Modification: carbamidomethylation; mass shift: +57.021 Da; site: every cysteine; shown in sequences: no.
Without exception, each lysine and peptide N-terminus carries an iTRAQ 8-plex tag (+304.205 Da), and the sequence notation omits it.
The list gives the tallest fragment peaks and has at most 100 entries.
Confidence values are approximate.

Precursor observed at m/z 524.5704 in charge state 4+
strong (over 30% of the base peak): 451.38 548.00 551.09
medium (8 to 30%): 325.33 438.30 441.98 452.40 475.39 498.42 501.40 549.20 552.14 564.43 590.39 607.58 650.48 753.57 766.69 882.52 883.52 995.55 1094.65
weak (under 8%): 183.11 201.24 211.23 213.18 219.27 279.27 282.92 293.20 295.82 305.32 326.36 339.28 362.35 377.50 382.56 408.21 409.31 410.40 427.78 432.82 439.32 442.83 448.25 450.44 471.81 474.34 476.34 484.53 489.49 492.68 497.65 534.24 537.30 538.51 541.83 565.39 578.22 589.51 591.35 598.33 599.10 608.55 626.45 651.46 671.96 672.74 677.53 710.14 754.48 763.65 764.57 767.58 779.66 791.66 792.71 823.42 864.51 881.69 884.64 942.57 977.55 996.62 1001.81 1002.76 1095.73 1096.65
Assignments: 451.38 (y1 +K) | 564.43 (y2 +I) | 282.92 (y2^2+) | 677.53 (y3 +L) | 791.66 (y4 +N) | 501.40 (y6^2+ +PI) | 551.09 (y7^2+ +V) | 607.58 (y8^2+ +I) | 671.96 (y9^2+ +E) | 362.35 (b1 +G) | 475.39 (b2 +I) | 590.39 (b3 +D) | 882.52 (b5 +YE) | 441.98 (b5^2+) | 995.55 (b6 +I) | 498.42 (b6^2+) | 1094.65 (b7 +V) | 548.00 (b7^2+) | 710.14 (b10^2+ +PIN) | 766.69 (b11^2+ +L) | 864.51 (b5-H2O) | 489.49 (b6-H2O^2+) | 753.57 (y10^2+ or b4) | 452.40 (y1 isotope) | 476.34 (b2 isotope) | 565.39 (y2 isotope) | 591.35 (b3 isotope) | 792.71 (y4 isotope) | 883.52 (b5 isotope) | 996.62 (b6 isotope) | 1095.73 (b7 isotope)
Proposed sequence: GIDYEIVPINLIK 99%
PTMs: only the fixed ones
Theoretical neutral mass: 2094.2550 Da
Precursor mass error: -1.2 ppm
Bonds covered: 11 of 12
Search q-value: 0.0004
Stretches of unproven order: P8-I9

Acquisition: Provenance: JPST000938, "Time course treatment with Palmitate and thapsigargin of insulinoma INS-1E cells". The sample is from Rattus rattus. Digestion of the proteins employed trypsin. Run on LTQ Orbitrap Velos, fragmented with CID. Low-resolution MS/MS; allow 0.5 m/z on fragment masses.